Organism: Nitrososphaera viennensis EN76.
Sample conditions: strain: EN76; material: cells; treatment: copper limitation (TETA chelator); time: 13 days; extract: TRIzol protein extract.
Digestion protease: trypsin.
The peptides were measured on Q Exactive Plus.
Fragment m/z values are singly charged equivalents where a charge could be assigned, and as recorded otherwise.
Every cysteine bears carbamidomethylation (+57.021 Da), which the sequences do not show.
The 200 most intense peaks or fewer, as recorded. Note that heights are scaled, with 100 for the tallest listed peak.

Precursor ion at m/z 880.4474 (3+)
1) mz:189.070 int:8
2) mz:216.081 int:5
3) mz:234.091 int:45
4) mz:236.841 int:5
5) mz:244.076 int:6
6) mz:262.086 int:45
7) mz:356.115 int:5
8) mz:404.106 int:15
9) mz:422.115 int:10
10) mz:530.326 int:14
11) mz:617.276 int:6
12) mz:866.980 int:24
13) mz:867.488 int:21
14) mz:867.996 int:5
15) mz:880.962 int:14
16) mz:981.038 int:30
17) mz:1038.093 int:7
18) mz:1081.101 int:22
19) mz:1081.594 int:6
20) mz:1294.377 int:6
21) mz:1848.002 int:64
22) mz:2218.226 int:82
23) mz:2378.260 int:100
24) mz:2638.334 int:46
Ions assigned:
  234.091 a2
  244.076 b2-18
  262.086 b2
  404.106 b3-18
  422.115 b3
  530.326 y4
  866.980 y14^2
  867.488 y14^2 isotope
  867.996 y14^2 2nd isotope
  981.038 y16^2
  1081.101 y18^2
  1081.594 y18^2 isotope
  1848.002 y15
  2218.226 y19
  2378.260 y20
Top hit: CTCGSLLDIQYSKKPSRDLIER [good, 90%]
Theoretical neutral mass: 2638.3207 Da; Cleavages seen: 7 of 21; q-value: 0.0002; Protein match: Threonine synthase (thrC1, A0A060HD60); Protein positions: 31-52; Protein's organism: Nitrososphaera viennensis